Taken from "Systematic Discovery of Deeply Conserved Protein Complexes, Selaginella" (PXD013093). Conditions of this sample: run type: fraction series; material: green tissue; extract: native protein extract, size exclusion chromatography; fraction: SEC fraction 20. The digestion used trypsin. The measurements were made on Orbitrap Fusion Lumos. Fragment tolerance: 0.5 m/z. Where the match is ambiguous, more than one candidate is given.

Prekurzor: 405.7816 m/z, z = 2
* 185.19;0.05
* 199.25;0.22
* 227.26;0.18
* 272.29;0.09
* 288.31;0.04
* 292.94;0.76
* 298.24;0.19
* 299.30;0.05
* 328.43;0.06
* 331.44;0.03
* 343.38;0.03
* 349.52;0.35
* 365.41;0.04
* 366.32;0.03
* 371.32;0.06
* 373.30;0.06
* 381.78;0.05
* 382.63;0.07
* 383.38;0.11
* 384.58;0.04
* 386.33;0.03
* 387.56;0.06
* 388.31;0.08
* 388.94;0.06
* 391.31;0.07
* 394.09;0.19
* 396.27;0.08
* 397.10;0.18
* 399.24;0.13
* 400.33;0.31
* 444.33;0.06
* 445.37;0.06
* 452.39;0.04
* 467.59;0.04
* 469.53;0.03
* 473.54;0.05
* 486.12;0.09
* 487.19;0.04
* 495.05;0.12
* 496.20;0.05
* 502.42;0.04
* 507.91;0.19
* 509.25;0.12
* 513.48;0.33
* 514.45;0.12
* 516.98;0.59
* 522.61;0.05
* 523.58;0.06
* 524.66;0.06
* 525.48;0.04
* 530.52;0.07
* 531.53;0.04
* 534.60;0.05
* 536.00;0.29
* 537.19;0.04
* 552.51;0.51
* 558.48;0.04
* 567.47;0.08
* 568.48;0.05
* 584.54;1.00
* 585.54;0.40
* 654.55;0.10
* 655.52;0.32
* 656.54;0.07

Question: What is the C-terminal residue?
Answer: Arginine (R).

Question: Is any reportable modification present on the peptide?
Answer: No, there is none to report.

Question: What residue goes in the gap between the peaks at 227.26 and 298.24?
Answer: The gap comes to 70.98. The residue that fits is alanine (A), residue mass 71.04.

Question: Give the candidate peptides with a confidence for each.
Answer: LLAIKPR
Estimated probability: 98%
Runners-up: none

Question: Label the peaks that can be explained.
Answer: 272.29 = y2; 400.33 = y3; 513.48 = y4; 584.54 = y5; 292.94 = y5++; 349.52 = y6++; 227.26 = b2; 298.24 = b3; 567.47 = y5-NH3; 199.25 = a2; 383.38 = a4 or y3-NH3; 397.10 = p-H2O++; 514.45 = y4 13C; 585.54 = y5 13C